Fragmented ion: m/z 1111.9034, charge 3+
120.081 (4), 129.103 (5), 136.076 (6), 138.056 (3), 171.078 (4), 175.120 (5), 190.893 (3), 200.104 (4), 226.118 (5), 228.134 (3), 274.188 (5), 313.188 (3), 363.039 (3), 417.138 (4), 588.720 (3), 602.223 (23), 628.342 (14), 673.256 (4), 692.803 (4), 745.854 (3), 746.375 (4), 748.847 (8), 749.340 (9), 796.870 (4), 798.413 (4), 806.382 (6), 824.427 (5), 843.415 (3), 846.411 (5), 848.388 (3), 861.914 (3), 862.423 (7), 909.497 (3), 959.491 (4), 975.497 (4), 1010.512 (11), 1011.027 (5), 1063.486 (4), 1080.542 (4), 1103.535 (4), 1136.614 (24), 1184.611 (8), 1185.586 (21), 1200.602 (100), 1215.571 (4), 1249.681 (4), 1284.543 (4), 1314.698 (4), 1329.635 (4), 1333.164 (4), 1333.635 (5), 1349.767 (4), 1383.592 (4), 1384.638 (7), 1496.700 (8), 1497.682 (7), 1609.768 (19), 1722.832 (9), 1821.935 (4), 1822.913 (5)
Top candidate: C[+39.9949]TATNAAGTTQSHVLLLVQALPQISM[+15.9949]PQEVR
Conf.: 45%
Other contenders: C[+39.9949]TATNAAGTTQSHVLLLVQALP[+15.9949]QISMPQEVR - 25%
Neutral mass: 3332.688 Da
Peak labels for the first candidate: {"y(10)": 1200.60, "y(10)-CH4SO": 1136.61, "b(6)": 602.22, "b(16)": 1609.77, "y(5)": 628.34, "b(17)": 1722.83, "b(15)": 1496.70, "b(15)++": 748.85, "y(7)": 862.42, "y(2)": 274.19, "internal PQ": 226.12, "b(20)++": 1011.03, "y(1)": 175.12, "b(18)": 1821.94, "internal QA": 200.10, "y(8)": 975.50, "b(7)": 673.26, "b(14)": 1383.59, "b(4)": 417.14, "y(9)": 1103.54, "b(13)": 1284.54, "b(16)-NH3++": 796.87, "y(7)-CH4SO": 798.41, "b(17)++": 861.91, "internal VQ": 228.13, "internal QAL": 313.19}

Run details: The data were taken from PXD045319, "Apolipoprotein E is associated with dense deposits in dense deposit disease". Sample source (organism): Homo sapiens. The study compares the glomerular proteome of two forms of C3 glomerulopathy, dense deposit disease and C3 glomerulonephritis, to explain why deposits appear dense only in dense deposit disease. Glomeruli were laser-microdissected from kidney biopsies of patient cases and controls and analysed by label-free LC-MS/MS. Sample details: material: laser-microdissected glomeruli (FFPE kidney biopsy). Digestion enzyme: trypsin.